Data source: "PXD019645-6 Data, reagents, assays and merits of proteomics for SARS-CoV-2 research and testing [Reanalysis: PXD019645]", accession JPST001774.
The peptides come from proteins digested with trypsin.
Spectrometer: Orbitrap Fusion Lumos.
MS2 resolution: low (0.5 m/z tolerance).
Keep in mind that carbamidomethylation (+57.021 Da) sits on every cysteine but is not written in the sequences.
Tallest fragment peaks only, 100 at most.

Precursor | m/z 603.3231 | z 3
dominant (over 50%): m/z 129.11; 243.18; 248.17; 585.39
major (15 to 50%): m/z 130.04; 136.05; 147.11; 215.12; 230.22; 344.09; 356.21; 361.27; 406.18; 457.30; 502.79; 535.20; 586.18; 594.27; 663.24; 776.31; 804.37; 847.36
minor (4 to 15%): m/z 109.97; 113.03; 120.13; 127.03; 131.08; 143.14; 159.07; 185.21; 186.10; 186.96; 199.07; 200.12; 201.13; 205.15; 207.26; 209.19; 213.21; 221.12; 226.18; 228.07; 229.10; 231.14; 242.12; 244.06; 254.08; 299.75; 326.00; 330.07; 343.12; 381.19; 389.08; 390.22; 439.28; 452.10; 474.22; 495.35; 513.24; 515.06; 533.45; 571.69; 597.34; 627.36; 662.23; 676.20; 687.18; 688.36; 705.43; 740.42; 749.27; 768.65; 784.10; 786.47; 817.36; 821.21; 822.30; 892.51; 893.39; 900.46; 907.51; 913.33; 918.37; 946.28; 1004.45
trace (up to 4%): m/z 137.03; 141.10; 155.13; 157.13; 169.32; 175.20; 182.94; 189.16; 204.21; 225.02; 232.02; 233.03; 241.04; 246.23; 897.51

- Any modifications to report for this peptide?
  No, none.

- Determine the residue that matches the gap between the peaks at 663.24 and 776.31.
  Between the peaks lies a gap of 113.07, matching leucine or isoleucine (L/I), for which the residue mass is 113.08.

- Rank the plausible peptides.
  GTLGKFTVPMLKEACR - 99%

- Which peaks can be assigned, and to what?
  776.31 (y(6)), 663.24 (y(5)), 535.20 (y(4)), 502.79 (y(8)(2+)), 457.30 (b(5)), 804.37 (b(8)), 406.18 (y(3)), 254.08 (b(3)-18), 688.36 (b(7)-17), 439.28 (b(5)-18), 676.20 (y(11)(2+)), 817.36 (b(15)(2+)), 120.13 (imm F), 597.34 (p-18(3+)), 705.43 (b(7)), 229.10 (b(5)(2+)), 1004.45 (y(8)), 907.51 (y(7)), 740.42 (y(12)(2+)), 159.07 (b(2)), 175.20 (y(1))

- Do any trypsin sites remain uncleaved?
  2 (after K5 and K12).